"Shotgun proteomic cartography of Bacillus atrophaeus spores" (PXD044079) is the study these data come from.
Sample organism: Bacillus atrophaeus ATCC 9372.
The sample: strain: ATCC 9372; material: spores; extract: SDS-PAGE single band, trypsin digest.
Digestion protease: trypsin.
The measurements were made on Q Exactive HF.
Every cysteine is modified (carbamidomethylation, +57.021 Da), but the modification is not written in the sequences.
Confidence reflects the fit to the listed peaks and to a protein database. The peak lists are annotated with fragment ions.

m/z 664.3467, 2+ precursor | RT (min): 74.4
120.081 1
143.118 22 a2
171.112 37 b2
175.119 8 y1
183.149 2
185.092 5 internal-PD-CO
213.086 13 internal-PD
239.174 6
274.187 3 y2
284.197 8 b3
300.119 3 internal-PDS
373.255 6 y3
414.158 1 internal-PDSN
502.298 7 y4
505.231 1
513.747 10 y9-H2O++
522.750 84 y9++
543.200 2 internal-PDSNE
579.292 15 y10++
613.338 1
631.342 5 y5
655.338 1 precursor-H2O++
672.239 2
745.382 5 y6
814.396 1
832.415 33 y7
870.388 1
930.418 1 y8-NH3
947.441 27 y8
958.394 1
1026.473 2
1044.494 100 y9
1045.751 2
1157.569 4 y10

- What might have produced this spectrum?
  1. GILPDSNEEVVR (confidence 99%)

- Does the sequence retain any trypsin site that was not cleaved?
  Zero.